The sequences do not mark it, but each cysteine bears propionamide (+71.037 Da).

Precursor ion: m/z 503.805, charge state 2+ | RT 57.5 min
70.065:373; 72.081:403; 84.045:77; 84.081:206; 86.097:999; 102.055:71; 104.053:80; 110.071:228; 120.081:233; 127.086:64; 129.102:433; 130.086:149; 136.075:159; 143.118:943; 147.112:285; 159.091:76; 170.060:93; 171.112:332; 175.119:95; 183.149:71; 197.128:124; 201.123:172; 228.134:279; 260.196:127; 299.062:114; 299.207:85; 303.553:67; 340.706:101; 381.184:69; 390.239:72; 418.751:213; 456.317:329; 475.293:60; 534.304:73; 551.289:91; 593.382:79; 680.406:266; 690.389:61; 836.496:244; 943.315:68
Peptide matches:
  GLGVSHPVLK | confident, 99%
Modifications: none | Elemental formula: C46H79N13O12 | Share of listed intensity explained: 78% | Backbone bonds with an ion: 7 of 9 | Peptide ends: one end was not made by the enzyme | Order not fixed by the main ion series: S5-H6, P7-V8
Peak assignments:
70.065:373 immonium P; 72.081:403 immonium V; 84.045:77 ?; 84.081:206 immonium K-NH3; 86.097:999 immonium L/I; 102.055:71 ?; 104.053:80 ?; 110.071:228 immonium H; 120.081:233 ?; 127.086:64 ?; 129.102:433 y1-H2O; 130.086:149 y1-NH3; 136.075:159 ?; 143.118:943 a2; 147.112:285 y1; 159.091:76 ?; 170.060:93 ?; 171.112:332 b2; 175.119:95 ?; 183.149:71 ?; 197.128:124 int PV; 201.123:172 ?; 228.134:279 b3; 260.196:127 y2; 299.062:114 ?; 299.207:85 ?; 303.553:67 ?; 340.706:101 y6++; 381.184:69 int GVSH; 390.239:72 y7++; 418.751:213 y8++; 456.317:329 y4; 475.293:60 y9++; 534.304:73 ?; 551.289:91 b6; 593.382:79 ?; 680.406:266 y6; 690.389:61 ?; 836.496:244 y8; 943.315:68 ?

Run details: Origin (species): Bos taurus. Sample details: strain: German Holstein; material: kidney cortex and medulla; medium: total mixed ration, 15% crude protein. Proteins were digested with trypsin. Data acquired on Q Exactive HF.